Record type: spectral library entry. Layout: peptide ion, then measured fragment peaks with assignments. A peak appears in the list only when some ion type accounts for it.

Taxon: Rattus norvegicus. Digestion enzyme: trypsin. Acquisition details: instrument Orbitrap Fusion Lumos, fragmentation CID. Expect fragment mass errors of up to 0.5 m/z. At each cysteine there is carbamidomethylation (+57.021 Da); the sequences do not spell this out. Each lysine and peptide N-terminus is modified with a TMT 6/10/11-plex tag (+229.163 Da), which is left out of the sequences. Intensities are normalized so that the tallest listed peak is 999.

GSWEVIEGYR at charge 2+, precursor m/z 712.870
378.21 [80] [y3-NH3] 395.12 [632] [y3] 524.17 [117] [y4] 560.22 [80] [b3] 637.21 [90] [y5]
661.37 [141] [a4] 689.36 [514] [b4] 703.98 [616] [p-H2O(2+)] 736.40 [380] [y6] 788.42 [510] [b5]
865.41 [93] [y7] 873.54 [77] [a6] 901.49 [472] [b6] 1002.51 [82] [a7] 1030.58 [999] [b7]
1051.52 [141] [y8] 1087.52 [296] [b8] 1138.51 [124] [y9] 1250.69 [158] [b9]
Match probability: 0.99

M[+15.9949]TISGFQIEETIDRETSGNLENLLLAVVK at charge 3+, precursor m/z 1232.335
645.45 [319] [y4] 993.13 [999] [y16(2+)] 1098.75 [336] [y8] 1157.88 [299] [y19(2+)] 1299.37 [363] [b21(2+)]
1356.33 [311] [b22(2+)] 1437.88 [324] [y11-NH3] 1494.09 [500] [y12-H2O] 1526.06 [364] [b25(2+)] 1561.52 [454] [b26(2+)]
1610.99 [390] [b27(2+)]
Match probability: 0.99

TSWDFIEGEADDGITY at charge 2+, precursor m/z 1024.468
604.36 [100] [b3] 719.36 [169] [b4] 720.38 [81] [b4 isotope] 736.29 [80] [y7-H2O] 754.35 [591] [y7]
755.35 [216] [y7 isotope] 866.42 [318] [b5] 867.48 [220] [b5 isotope] 940.41 [429] [y9] 941.42 [233] [y9 isotope]
979.51 [999] [b6] 1069.41 [483] [y10] 1070.42 [347] [y10 isotope] 1108.56 [734] [b7] 1165.63 [112] [b8]
1166.59 [85] [b8 isotope] 1182.52 [168] [y11] 1183.55 [118] [y11 isotope] 1294.65 [850] [b9] 1365.70 [252] [b10]
1480.67 [96] [b11] 1595.81 [87] [b12] 1652.74 [170] [b13] 1765.88 [316] [b14]
Match probability: 0.99